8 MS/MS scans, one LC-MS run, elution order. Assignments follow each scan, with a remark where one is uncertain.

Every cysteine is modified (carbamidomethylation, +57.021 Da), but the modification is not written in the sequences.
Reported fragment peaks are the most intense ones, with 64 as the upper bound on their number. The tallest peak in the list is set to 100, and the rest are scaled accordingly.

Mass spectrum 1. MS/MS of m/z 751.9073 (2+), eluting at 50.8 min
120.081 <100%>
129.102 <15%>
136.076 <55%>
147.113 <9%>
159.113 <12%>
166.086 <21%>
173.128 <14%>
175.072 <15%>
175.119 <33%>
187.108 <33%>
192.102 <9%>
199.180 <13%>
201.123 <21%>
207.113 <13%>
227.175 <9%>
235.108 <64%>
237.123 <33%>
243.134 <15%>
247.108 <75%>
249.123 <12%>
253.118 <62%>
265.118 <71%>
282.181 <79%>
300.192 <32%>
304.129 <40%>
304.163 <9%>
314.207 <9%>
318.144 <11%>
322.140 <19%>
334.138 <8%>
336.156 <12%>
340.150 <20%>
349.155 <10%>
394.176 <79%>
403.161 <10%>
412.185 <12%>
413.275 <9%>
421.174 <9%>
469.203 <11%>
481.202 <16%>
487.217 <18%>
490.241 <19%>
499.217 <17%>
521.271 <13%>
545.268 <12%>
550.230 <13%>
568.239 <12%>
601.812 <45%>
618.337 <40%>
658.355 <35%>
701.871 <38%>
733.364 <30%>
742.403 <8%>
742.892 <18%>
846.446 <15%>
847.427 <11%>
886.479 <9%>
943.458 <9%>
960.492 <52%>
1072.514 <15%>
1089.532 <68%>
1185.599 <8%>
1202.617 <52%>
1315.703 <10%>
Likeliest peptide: VSILENLDKWER as its M+1 isotope
Confidence: very strong, 99%
Alternative assignments: none found
Bond coverage: 11 of 11
From protein: Cyclic nucleotide-binding domain-containing protein (PSYICH_LOCUS13090, A0A9P0D6M5)
Order not fixed by the main ion series: none
Ions assigned:
120.081 <100%> (none)
129.102 <15%> (none)
136.076 <55%> (none)
147.113 <9%> (none)
159.113 <12%> (a2)
166.086 <21%> (none)
173.128 <14%> (internal SI-CO)
175.072 <15%> (none)
175.119 <33%> (y1)
187.108 <33%> (b2)
192.102 <9%> (none)
199.180 <13%> (internal IL-CO)
201.123 <21%> (internal SI)
207.113 <13%> (none)
227.175 <9%> (internal IL)
235.108 <64%> (none)
237.123 <33%> (none)
243.134 <15%> (internal LE)
247.108 <75%> (none)
249.123 <12%> (none)
253.118 <62%> (none)
265.118 <71%> (none)
282.181 <79%> (b3-H2O)
300.192 <32%> (b3)
304.129 <40%> (none)
304.163 <9%> (y2)
314.207 <9%> (internal SIL)
318.144 <11%> (none)
322.140 <19%> (none)
334.138 <8%> (none)
336.156 <12%> (none)
340.150 <20%> (none)
349.155 <10%> (none)
394.176 <79%> (none)
403.161 <10%> (none)
412.185 <12%> (none)
413.275 <9%> (b4)
421.174 <9%> (none)
469.203 <11%> (none)
481.202 <16%> (none)
487.217 <18%> (none)
490.241 <19%> (y3)
499.217 <17%> (none)
521.271 <13%> (none)
545.268 <12%> (y8²⁺)
550.230 <13%> (none)
568.239 <12%> (none)
601.812 <45%> (y9²⁺)
618.337 <40%> (y4)
658.355 <35%> (y10²⁺)
701.871 <38%> (y11²⁺)
733.364 <30%> (y5)
742.403 <8%> (p-H2O²⁺)
742.892 <18%> (p-NH3²⁺)
846.446 <15%> (y6)
847.427 <11%> (none)
886.479 <9%> (none)
943.458 <9%> (y7-NH3)
960.492 <52%> (y7)
1072.514 <15%> (y8-NH3)
1089.532 <68%> (y8)
1185.599 <8%> (y9-NH3)
1202.617 <52%> (y9)
1315.703 <10%> (y10)

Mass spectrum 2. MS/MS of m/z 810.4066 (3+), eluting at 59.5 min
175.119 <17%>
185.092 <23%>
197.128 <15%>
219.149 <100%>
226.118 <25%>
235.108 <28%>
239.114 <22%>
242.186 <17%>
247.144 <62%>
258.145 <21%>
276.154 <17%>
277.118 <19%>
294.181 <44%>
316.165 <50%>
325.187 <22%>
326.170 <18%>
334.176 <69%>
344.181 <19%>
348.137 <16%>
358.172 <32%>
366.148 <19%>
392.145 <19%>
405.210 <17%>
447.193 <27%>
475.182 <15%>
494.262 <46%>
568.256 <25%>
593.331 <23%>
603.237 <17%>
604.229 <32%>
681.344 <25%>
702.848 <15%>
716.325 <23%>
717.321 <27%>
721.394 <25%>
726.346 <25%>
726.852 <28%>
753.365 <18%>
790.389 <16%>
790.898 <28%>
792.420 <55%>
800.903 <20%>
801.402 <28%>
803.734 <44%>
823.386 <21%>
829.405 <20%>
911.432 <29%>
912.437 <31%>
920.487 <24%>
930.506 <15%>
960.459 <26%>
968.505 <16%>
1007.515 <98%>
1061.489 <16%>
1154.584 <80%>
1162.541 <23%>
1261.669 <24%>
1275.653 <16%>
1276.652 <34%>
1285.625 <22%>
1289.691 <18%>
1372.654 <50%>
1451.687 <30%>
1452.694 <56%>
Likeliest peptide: QTDFEIIKPSDLQTEIYEEK as its M+3 isotope
Confidence: strong, 90%
Alternative assignments: none found
Bond coverage: 6 of 19
From protein: Ig-like domain-containing protein (PSYICH_LOCUS13317, A0A9P0D3B4)
Order not fixed by the main ion series: Q1-I7, P9-Q13, T14-E15, Y17-E18, E19-K20
Ions assigned:
175.119 <17%> (none)
185.092 <23%> (none)
197.128 <15%> (none)
219.149 <100%> (none)
226.118 <25%> (none)
235.108 <28%> (none)
239.114 <22%> (none)
242.186 <17%> (none)
247.144 <62%> (none)
258.145 <21%> (y2-H2O)
276.154 <17%> (y2)
277.118 <19%> (none)
294.181 <44%> (none)
316.165 <50%> (none)
325.187 <22%> (none)
326.170 <18%> (none)
334.176 <69%> (none)
344.181 <19%> (none)
348.137 <16%> (none)
358.172 <32%> (none)
366.148 <19%> (none)
392.145 <19%> (none)
405.210 <17%> (none)
447.193 <27%> (none)
475.182 <15%> (b4-NH3)
494.262 <46%> (none)
568.256 <25%> (y4)
593.331 <23%> (none)
603.237 <17%> (b5-H2O)
604.229 <32%> (b5-NH3)
681.344 <25%> (y5)
702.848 <15%> (none)
716.325 <23%> (b6-H2O)
717.321 <27%> (none)
721.394 <25%> (none)
726.346 <25%> (y12²⁺)
726.852 <28%> (y12²⁺ M+1)
753.365 <18%> (none)
790.389 <16%> (y13²⁺)
790.898 <28%> (none)
792.420 <55%> (none)
800.903 <20%> (none)
801.402 <28%> (none)
803.734 <44%> (p-NH3³⁺)
823.386 <21%> (none)
829.405 <20%> (b7-H2O)
911.432 <29%> (y7)
912.437 <31%> (y7 M+1)
920.487 <24%> (none)
930.506 <15%> (none)
960.459 <26%> (none)
968.505 <16%> (none)
1007.515 <98%> (none)
1061.489 <16%> (none)
1154.584 <80%> (none)
1162.541 <23%> (none)
1261.669 <24%> (none)
1275.653 <16%> (none)
1276.652 <34%> (none)
1285.625 <22%> (none)
1289.691 <18%> (none)
1372.654 <50%> (none)
1451.687 <30%> (y12)
1452.694 <56%> (y12 M+1)

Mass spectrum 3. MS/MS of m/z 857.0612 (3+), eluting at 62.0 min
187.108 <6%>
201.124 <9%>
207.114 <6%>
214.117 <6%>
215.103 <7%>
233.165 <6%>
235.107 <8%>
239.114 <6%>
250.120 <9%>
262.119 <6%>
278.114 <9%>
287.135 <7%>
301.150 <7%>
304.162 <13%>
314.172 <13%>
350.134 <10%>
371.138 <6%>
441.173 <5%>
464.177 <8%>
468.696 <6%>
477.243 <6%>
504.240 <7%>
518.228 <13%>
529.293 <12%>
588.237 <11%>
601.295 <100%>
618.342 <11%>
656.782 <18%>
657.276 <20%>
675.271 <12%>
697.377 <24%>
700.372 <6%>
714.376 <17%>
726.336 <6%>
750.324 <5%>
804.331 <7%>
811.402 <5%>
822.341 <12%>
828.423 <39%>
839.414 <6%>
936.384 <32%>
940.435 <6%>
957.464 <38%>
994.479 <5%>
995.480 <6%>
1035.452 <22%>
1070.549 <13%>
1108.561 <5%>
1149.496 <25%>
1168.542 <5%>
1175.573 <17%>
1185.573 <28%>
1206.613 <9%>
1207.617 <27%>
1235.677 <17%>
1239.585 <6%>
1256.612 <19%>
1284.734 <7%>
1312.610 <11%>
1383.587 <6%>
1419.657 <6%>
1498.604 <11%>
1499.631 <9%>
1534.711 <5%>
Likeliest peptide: HTSDFSFNVNYADLENLPAEER as its M+1 isotope
Confidence: very strong, 99%
Alternative assignments: none found
Bond coverage: 17 of 21
From protein: Hypoxia up-regulated protein 1 (PSYICH_LOCUS4985, A0A9P0CK86)
Order not fixed by the main ion series: H1-T2, S3-D4, A19-E20, E21-R22
Ions assigned:
187.108 <6%> (none)
201.124 <9%> (none)
207.114 <6%> (internal FS-CO)
214.117 <6%> (internal NV)
215.103 <7%> (none)
233.165 <6%> (none)
235.107 <8%> (internal FS)
239.114 <6%> (b2)
250.120 <9%> (internal NY-CO)
262.119 <6%> (internal FN)
278.114 <9%> (internal NY)
287.135 <7%> (y2-NH3)
301.150 <7%> (y5²⁺)
304.162 <13%> (y2)
314.172 <13%> (none)
350.134 <10%> (internal SDF)
371.138 <6%> (none)
441.173 <5%> (b4)
464.177 <8%> (internal NYAD)
468.696 <6%> (b8²⁺)
477.243 <6%> (none)
504.240 <7%> (y4)
518.228 <13%> (b9²⁺)
529.293 <12%> (none)
588.237 <11%> (b5)
601.295 <100%> (y5)
618.342 <11%> (none)
656.782 <18%> (b11²⁺)
657.276 <20%> (none)
675.271 <12%> (b6)
697.377 <24%> (none)
700.372 <6%> (none)
714.376 <17%> (y6)
726.336 <6%> (none)
750.324 <5%> (none)
804.331 <7%> (b7-H2O)
811.402 <5%> (y7-NH3)
822.341 <12%> (b7)
828.423 <39%> (y7)
839.414 <6%> (none)
936.384 <32%> (b8)
940.435 <6%> (y8-NH3)
957.464 <38%> (y8)
994.479 <5%> (none)
995.480 <6%> (none)
1035.452 <22%> (b9)
1070.549 <13%> (y9)
1108.561 <5%> (none)
1149.496 <25%> (b10)
1168.542 <5%> (y10-NH3)
1175.573 <17%> (none)
1185.573 <28%> (y10)
1206.613 <9%> (none)
1207.617 <27%> (none)
1235.677 <17%> (none)
1239.585 <6%> (y11-NH3)
1256.612 <19%> (y11)
1284.734 <7%> (none)
1312.610 <11%> (none)
1383.587 <6%> (b12)
1419.657 <6%> (none)
1498.604 <11%> (none)
1499.631 <9%> (none)
1534.711 <5%> (none)

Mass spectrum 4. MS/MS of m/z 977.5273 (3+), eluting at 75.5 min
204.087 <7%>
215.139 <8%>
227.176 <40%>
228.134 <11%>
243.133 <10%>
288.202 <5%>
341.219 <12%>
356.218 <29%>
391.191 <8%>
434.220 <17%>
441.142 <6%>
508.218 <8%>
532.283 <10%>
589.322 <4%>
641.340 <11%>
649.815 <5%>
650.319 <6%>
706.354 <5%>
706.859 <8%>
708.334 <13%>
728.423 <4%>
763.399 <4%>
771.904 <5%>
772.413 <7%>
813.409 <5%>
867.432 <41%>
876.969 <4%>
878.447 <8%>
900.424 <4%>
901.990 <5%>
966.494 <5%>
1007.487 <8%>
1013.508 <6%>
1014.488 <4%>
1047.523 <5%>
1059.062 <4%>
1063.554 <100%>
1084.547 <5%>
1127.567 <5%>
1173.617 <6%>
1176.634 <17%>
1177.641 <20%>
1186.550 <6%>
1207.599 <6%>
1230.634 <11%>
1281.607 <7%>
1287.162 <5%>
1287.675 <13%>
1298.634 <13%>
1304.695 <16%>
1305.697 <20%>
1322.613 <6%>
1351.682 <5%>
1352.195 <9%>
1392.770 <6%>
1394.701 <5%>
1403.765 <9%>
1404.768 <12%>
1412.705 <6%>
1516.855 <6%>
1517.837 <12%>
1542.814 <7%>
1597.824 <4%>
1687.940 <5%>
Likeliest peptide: IIELNNDSN(deam)IDGILVQLPVPEHISER as its M+2 isotope
Confidence: weak, 45%
Alternative assignments: IIELNNDSNIDGILVQ(deam)LPVPEHISER as its M+2 isotope (very weak, 15%); IIELNN(deam)DSNIDGILVQLPVPEHISER as its M+2 isotope (very weak, 15%); IIELN(deam)NDSNIDGILVQLPVPEHISER as its M+2 isotope (very weak, 10%)
From protein: methenyltetrahydrofolate cyclohydrolase (PSYICH_LOCUS10215, A0A9P0GE35)
Ions assigned, assuming the first:
204.087 <7%> (none)
215.139 <8%> (internal IE-CO)
227.176 <40%> (b2)
228.134 <11%> (internal LN)
243.133 <10%> (internal IE)
288.202 <5%> (none)
341.219 <12%> (internal LVQ)
356.218 <29%> (b3)
391.191 <8%> (y3)
434.220 <17%> (y7²⁺)
441.142 <6%> (none)
508.218 <8%> (none)
532.283 <10%> (y9²⁺)
589.322 <4%> (none)
641.340 <11%> (y5)
649.815 <5%> (none)
650.319 <6%> (none)
706.354 <5%> (none)
706.859 <8%> (none)
708.334 <13%> (none)
728.423 <4%> (none)
763.399 <4%> (none)
771.904 <5%> (none)
772.413 <7%> (none)
813.409 <5%> (none)
867.432 <41%> (y7)
876.969 <4%> (none)
878.447 <8%> (none)
900.424 <4%> (none)
901.990 <5%> (none)
966.494 <5%> (y8)
1007.487 <8%> (none)
1013.508 <6%> (none)
1014.488 <4%> (b9)
1047.523 <5%> (none)
1059.062 <4%> (y19²⁺)
1063.554 <100%> (y9)
1084.547 <5%> (none)
1127.567 <5%> (b10)
1173.617 <6%> (y21²⁺)
1176.634 <17%> (y10)
1177.641 <20%> (y10 M+1)
1186.550 <6%> (none)
1207.599 <6%> (none)
1230.634 <11%> (y22²⁺)
1281.607 <7%> (b12-H2O)
1287.162 <5%> (y23²⁺)
1287.675 <13%> (y11-NH3)
1298.634 <13%> (none)
1304.695 <16%> (y11)
1305.697 <20%> (y11 M+1)
1322.613 <6%> (none)
1351.682 <5%> (y24²⁺)
1352.195 <9%> (y24²⁺ M+1)
1392.770 <6%> (none)
1394.701 <5%> (b13-H2O)
1403.765 <9%> (y12)
1404.768 <12%> (y12 M+1)
1412.705 <6%> (b13)
1516.855 <6%> (y13)
1517.837 <12%> (none)
1542.814 <7%> (none)
1597.824 <4%> (none)
1687.940 <5%> (none)

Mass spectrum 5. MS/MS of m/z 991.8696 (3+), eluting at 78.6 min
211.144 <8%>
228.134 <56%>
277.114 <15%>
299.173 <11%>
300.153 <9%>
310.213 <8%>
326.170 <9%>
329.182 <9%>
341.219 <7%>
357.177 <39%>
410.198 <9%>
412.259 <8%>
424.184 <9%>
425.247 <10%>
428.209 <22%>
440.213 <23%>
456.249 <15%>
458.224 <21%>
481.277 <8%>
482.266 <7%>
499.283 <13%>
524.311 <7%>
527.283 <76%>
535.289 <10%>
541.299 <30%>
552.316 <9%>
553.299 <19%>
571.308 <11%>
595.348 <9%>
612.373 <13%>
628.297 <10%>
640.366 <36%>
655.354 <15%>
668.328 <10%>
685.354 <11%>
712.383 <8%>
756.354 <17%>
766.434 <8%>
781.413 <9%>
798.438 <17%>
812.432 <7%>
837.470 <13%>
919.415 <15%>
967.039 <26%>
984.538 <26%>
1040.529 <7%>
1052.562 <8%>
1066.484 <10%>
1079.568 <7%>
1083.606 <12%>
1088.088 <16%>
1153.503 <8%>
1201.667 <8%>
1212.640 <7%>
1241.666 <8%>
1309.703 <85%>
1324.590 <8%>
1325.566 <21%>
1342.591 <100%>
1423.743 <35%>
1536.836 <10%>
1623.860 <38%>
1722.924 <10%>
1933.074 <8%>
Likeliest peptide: NLETLNIAGNPLVSLNPEVFANNHILR as its M+1 isotope
Confidence: very strong, 99%
Alternative assignments: none found
Bond coverage: 18 of 26
From protein: Toll-like receptor (PSYICH_LOCUS4366, A0A9P0G7V2)
Order not fixed by the main ion series: N1-L2, G9-N10, P11-L12, N22-R27
Ions assigned:
211.144 <8%> (internal PL)
228.134 <56%> (b2)
277.114 <15%> (none)
299.173 <11%> (internal NIA)
300.153 <9%> (none)
310.213 <8%> (internal PLV)
326.170 <9%> (internal PEV)
329.182 <9%> (a3)
341.219 <7%> (internal LNI)
357.177 <39%> (b3)
410.198 <9%> (none)
412.259 <8%> (none)
424.184 <9%> (none)
425.247 <10%> (none)
428.209 <22%> (none)
440.213 <23%> (b4-H2O)
456.249 <15%> (none)
458.224 <21%> (b4)
481.277 <8%> (none)
482.266 <7%> (none)
499.283 <13%> (none)
524.311 <7%> (none)
527.283 <76%> (none)
535.289 <10%> (none)
541.299 <30%> (none)
552.316 <9%> (none)
553.299 <19%> (b5-H2O)
571.308 <11%> (b5)
595.348 <9%> (none)
612.373 <13%> (none)
628.297 <10%> (none)
640.366 <36%> (none)
655.354 <15%> (y11²⁺)
668.328 <10%> (b6-NH3)
685.354 <11%> (b6)
712.383 <8%> (y12²⁺)
756.354 <17%> (none)
766.434 <8%> (y6)
781.413 <9%> (b7-NH3)
798.438 <17%> (b7)
812.432 <7%> (y14²⁺)
837.470 <13%> (y7)
919.415 <15%> (none)
967.039 <26%> (y17²⁺)
984.538 <26%> (y8)
1040.529 <7%> (b10)
1052.562 <8%> (y19²⁺)
1066.484 <10%> (none)
1079.568 <7%> (y20-NH3²⁺)
1083.606 <12%> (y9)
1088.088 <16%> (y20²⁺)
1153.503 <8%> (none)
1201.667 <8%> (none)
1212.640 <7%> (y10)
1241.666 <8%> (none)
1309.703 <85%> (y11)
1324.590 <8%> (none)
1325.566 <21%> (none)
1342.591 <100%> (none)
1423.743 <35%> (y12)
1536.836 <10%> (y13)
1623.860 <38%> (y14)
1722.924 <10%> (y15)
1933.074 <8%> (y17)

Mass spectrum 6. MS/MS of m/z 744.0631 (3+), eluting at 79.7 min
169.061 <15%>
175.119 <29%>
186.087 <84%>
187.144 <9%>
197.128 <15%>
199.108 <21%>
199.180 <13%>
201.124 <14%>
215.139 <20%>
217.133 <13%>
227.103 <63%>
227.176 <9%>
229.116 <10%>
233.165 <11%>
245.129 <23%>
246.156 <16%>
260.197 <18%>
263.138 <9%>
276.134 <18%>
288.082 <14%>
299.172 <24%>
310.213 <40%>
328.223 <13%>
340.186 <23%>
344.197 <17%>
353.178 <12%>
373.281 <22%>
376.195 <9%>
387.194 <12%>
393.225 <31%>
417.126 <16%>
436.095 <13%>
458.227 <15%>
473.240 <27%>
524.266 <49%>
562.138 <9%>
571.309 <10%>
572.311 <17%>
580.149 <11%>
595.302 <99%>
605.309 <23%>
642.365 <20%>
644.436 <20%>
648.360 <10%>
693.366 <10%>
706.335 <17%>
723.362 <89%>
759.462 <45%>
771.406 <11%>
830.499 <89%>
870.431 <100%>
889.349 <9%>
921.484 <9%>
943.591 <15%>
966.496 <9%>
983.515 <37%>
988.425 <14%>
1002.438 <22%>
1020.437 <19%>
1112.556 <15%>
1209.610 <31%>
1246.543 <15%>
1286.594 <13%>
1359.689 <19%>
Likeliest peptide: GQLPFVEVN(deam)GDEIADSAIIIK as its M+1 isotope
Confidence: strong, 90%
Alternative assignments: none found
Bond coverage: 10 of 20
From protein: Failed axon connections (PSYICH_LOCUS10171, A0A9P0D4A9)
Order not fixed by the main ion series: G1-Q2, P4-V6, V8-E12, S16-I18, I20-K21
Ions assigned:
169.061 <15%> (b2-NH3)
175.119 <29%> (none)
186.087 <84%> (b2)
187.144 <9%> (y3²⁺)
197.128 <15%> (none)
199.108 <21%> (none)
199.180 <13%> (none)
201.124 <14%> (none)
215.139 <20%> (none)
217.133 <13%> (none)
227.103 <63%> (none)
227.176 <9%> (none)
229.116 <10%> (none)
233.165 <11%> (none)
245.129 <23%> (none)
246.156 <16%> (none)
260.197 <18%> (y2)
263.138 <9%> (none)
276.134 <18%> (none)
288.082 <14%> (internal N(deam)GD)
299.172 <24%> (b3)
310.213 <40%> (none)
328.223 <13%> (none)
340.186 <23%> (none)
344.197 <17%> (internal PFV)
353.178 <12%> (none)
373.281 <22%> (y3)
376.195 <9%> (none)
387.194 <12%> (none)
393.225 <31%> (none)
417.126 <16%> (internal N(deam)GDE)
436.095 <13%> (none)
458.227 <15%> (none)
473.240 <27%> (internal PFVE)
524.266 <49%> (none)
562.138 <9%> (none)
571.309 <10%> (none)
572.311 <17%> (internal PFVEV)
580.149 <11%> (none)
595.302 <99%> (none)
605.309 <23%> (none)
642.365 <20%> (b6)
644.436 <20%> (y6)
648.360 <10%> (none)
693.366 <10%> (none)
706.335 <17%> (none)
723.362 <89%> (none)
759.462 <45%> (y7)
771.406 <11%> (b7)
830.499 <89%> (y8)
870.431 <100%> (none)
889.349 <9%> (none)
921.484 <9%> (none)
943.591 <15%> (y9)
966.496 <9%> (none)
983.515 <37%> (none)
988.425 <14%> (none)
1002.438 <22%> (none)
1020.437 <19%> (none)
1112.556 <15%> (none)
1209.610 <31%> (none)
1246.543 <15%> (none)
1286.594 <13%> (b12)
1359.689 <19%> (none)

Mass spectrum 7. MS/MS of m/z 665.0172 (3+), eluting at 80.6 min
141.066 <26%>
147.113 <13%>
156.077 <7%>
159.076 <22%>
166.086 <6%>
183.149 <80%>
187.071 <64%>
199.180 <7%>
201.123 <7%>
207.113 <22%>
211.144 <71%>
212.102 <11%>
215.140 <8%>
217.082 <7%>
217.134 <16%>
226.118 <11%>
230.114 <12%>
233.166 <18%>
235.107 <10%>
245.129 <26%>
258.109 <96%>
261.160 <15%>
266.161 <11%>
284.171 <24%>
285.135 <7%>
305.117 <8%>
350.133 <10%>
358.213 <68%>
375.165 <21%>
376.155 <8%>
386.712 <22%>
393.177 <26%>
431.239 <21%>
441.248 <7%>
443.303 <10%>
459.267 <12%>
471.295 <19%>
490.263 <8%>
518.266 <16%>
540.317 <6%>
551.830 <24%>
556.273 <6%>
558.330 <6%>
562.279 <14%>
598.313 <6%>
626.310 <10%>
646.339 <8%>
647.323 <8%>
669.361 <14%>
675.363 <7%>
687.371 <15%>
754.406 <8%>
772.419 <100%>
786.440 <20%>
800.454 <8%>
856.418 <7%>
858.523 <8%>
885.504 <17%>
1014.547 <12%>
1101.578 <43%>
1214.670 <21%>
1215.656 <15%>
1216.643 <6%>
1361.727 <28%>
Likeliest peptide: ADAYPIFLSEIPLMFHK as its M+1 isotope
Confidence: very strong, 99%
Alternative assignments: none found
Bond coverage: 14 of 16
From protein: Acetyl-CoA hydrolase (PSYICH_LOCUS1915, A0A9P0CL54)
Order not fixed by the main ion series: A1-D2, P5-I6
Ions assigned:
141.066 <26%> (none)
147.113 <13%> (y1)
156.077 <7%> (none)
159.076 <22%> (a2)
166.086 <6%> (none)
183.149 <80%> (internal PI-CO)
187.071 <64%> (b2)
199.180 <7%> (none)
201.123 <7%> (internal LS)
207.113 <22%> (internal AY-CO)
211.144 <71%> (internal PI)
212.102 <11%> (none)
215.140 <8%> (none)
217.082 <7%> (internal SE)
217.134 <16%> (none)
226.118 <11%> (none)
230.114 <12%> (a3)
233.166 <18%> (internal IF-CO)
235.107 <10%> (internal AY)
245.129 <26%> (none)
258.109 <96%> (b3)
261.160 <15%> (internal IF)
266.161 <11%> (y2-H2O)
284.171 <24%> (y2)
285.135 <7%> (internal FH)
305.117 <8%> (none)
350.133 <10%> (internal DAY)
358.213 <68%> (internal PIF)
375.165 <21%> (none)
376.155 <8%> (none)
386.712 <22%> (y6²⁺)
393.177 <26%> (none)
431.239 <21%> (y3)
441.248 <7%> (none)
443.303 <10%> (none)
459.267 <12%> (none)
471.295 <19%> (internal PIFL)
490.263 <8%> (none)
518.266 <16%> (none)
540.317 <6%> (none)
551.830 <24%> (none)
556.273 <6%> (none)
558.330 <6%> (internal PIFLS)
562.279 <14%> (y4)
598.313 <6%> (none)
626.310 <10%> (internal PLMFH)
646.339 <8%> (none)
647.323 <8%> (none)
669.361 <14%> (none)
675.363 <7%> (y5)
687.371 <15%> (internal PIFLSE)
754.406 <8%> (none)
772.419 <100%> (y6)
786.440 <20%> (y13²⁺)
800.454 <8%> (none)
856.418 <7%> (none)
858.523 <8%> (none)
885.504 <17%> (y7)
1014.547 <12%> (y8)
1101.578 <43%> (y9)
1214.670 <21%> (y10)
1215.656 <15%> (none)
1216.643 <6%> (none)
1361.727 <28%> (y11)

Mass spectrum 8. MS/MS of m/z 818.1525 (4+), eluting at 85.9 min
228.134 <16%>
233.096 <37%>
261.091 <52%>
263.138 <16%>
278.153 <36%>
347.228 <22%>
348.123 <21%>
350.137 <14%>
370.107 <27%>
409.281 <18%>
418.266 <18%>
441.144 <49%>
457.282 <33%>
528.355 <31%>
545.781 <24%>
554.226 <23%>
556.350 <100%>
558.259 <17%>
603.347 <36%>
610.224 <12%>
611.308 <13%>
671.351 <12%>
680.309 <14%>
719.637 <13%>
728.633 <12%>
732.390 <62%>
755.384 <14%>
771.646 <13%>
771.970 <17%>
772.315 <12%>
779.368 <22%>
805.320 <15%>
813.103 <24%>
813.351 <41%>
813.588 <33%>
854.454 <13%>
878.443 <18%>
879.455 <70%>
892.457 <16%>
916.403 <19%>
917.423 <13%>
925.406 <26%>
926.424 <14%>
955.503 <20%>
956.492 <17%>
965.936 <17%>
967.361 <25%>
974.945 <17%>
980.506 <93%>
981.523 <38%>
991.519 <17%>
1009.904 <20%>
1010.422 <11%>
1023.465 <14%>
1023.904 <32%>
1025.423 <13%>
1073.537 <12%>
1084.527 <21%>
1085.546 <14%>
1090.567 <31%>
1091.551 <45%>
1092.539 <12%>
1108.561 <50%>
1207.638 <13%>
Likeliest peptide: MESFDFNTVVVDGHDVGVLVQTFENAATVK as its M+1 isotope
Confidence: strong, 90%
Alternative assignments: none found
Bond coverage: 13 of 29
From protein: transketolase (PSYICH_LOCUS14143, A0A9P0DD90)
Order not fixed by the main ion series: M1-E2, F4-D5, F6-G17, N25-A26, T28-K30
Ions assigned:
228.134 <16%> (internal VQ)
233.096 <37%> (a2)
261.091 <52%> (b2)
263.138 <16%> (none)
278.153 <36%> (none)
347.228 <22%> (y3)
348.123 <21%> (b3)
350.137 <14%> (internal SFD)
370.107 <27%> (none)
409.281 <18%> (none)
418.266 <18%> (y4)
441.144 <49%> (none)
457.282 <33%> (none)
528.355 <31%> (none)
545.781 <24%> (y10-H2O²⁺)
554.226 <23%> (none)
556.350 <100%> (none)
558.259 <17%> (none)
603.347 <36%> (y6)
610.224 <12%> (b5)
611.308 <13%> (none)
671.351 <12%> (none)
680.309 <14%> (none)
719.637 <13%> (none)
728.633 <12%> (none)
732.390 <62%> (y7)
755.384 <14%> (none)
771.646 <13%> (none)
771.970 <17%> (none)
772.315 <12%> (none)
779.368 <22%> (none)
805.320 <15%> (none)
813.103 <24%> (none)
813.351 <41%> (none)
813.588 <33%> (none)
854.454 <13%> (none)
878.443 <18%> (none)
879.455 <70%> (y8)
892.457 <16%> (none)
916.403 <19%> (b17-H2O²⁺)
917.423 <13%> (none)
925.406 <26%> (b17²⁺)
926.424 <14%> (none)
955.503 <20%> (none)
956.492 <17%> (none)
965.936 <17%> (b18-H2O²⁺)
967.361 <25%> (none)
974.945 <17%> (b18²⁺)
980.506 <93%> (y9)
981.523 <38%> (none)
991.519 <17%> (none)
1009.904 <20%> (none)
1010.422 <11%> (none)
1023.465 <14%> (none)
1023.904 <32%> (none)
1025.423 <13%> (none)
1073.537 <12%> (none)
1084.527 <21%> (none)
1085.546 <14%> (none)
1090.567 <31%> (y10-H2O)
1091.551 <45%> (y10-NH3)
1092.539 <12%> (none)
1108.561 <50%> (y10)
1207.638 <13%> (y11)

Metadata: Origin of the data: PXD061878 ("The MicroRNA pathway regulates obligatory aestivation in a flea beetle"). The sample was prepared from Psylliodes chrysocephalus. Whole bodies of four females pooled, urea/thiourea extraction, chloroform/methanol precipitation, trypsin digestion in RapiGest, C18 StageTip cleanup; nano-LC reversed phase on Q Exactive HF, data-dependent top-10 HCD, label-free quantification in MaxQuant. Conditions of this sample: material: whole body, adult females (pool of 4). The peptides result from digestion with trypsin. MS2 fragmentation method: HCD.